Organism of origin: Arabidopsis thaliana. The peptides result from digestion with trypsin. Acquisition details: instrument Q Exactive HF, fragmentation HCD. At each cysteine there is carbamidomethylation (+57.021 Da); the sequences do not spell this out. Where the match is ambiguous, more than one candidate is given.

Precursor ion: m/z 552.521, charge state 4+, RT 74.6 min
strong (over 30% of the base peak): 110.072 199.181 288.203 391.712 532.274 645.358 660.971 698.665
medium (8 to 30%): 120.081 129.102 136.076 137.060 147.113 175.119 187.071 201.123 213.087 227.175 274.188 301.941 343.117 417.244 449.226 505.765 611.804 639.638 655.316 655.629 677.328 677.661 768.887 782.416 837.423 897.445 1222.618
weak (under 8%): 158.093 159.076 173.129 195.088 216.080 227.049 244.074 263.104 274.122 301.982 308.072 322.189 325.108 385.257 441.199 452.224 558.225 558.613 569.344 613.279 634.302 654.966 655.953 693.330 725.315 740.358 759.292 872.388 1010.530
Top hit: ILCM(+15.99)HGGLSPDLDHLDEIR 99%
Theoretical neutral mass: 2206.0511 Da
Intensity explained: 72%
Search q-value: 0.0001
Observed mass: 2206.055 Da
Stretches of unproven order: C3-M4, G6-L8, P10-D11
Peak labels: a2 199.18; imm(H) 110.07; y2 288.20; y4 532.27; y18(3+) 698.67; y5 645.36; y6(2+) 391.71; y17(3+) 660.97; y10(2+) 611.80; y6 782.42; y14(2+) 768.89; b2 227.18; y11(2+) 655.32; y1 175.12; y15(2+) 837.42; y3 417.24; y8(2+) 505.77; y7 897.45; y7(2+) 449.23; int. PD 213.09; int. LS 201.12; y10 1222.62; int. PDLD 441.20; int. LC 274.12; y15(3+) 558.61; int. LS-28 173.13; int. CM(+15.99) 308.07; y8 1010.53; y1-17 158.09; int. HG 195.09